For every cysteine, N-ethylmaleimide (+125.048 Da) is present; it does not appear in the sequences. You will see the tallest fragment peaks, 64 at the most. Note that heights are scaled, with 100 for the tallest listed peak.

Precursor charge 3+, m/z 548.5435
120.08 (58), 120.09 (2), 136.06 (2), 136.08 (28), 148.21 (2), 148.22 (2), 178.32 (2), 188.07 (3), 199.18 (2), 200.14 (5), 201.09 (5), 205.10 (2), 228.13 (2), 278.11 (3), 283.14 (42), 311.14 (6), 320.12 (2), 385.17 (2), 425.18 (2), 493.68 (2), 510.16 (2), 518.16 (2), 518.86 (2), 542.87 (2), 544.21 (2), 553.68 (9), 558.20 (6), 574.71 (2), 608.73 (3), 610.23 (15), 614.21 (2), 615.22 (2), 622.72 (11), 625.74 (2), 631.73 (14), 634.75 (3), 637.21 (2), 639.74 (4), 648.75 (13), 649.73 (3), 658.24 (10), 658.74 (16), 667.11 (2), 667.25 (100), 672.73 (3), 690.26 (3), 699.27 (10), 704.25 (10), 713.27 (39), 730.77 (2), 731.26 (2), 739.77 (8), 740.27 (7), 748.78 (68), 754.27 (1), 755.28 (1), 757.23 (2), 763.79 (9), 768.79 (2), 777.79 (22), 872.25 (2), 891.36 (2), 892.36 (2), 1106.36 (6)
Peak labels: imm F = 120.08; a2 = 283.14; imm Y = 136.08; y10 = 1106.36; b2 = 311.14; y2-H2O = 201.09; y7 = 757.23; precursor-NH3(3+) = 542.87; b3 = 425.18; y8 = 872.25
Call: FYNLSFDNAGEEEA plus a calcium ion in place of two protons (+37.947 Da), site not determined
Reliability: 40%
Competing matches: none of these [60%]
Observed mass: 1642.609 Da

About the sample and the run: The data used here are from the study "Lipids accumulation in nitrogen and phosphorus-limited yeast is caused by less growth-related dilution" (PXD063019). Species in the dataset: Yarrowia lipolytica and Rhodotorula toruloides. Recorded for this sample: strain: IFO0880; material: cells; method: label-free data-dependent acquisition, Orbitrap Fusion Lumos. The protein sample was treated with trypsin for digestion. Peptide fragmentation: HCD.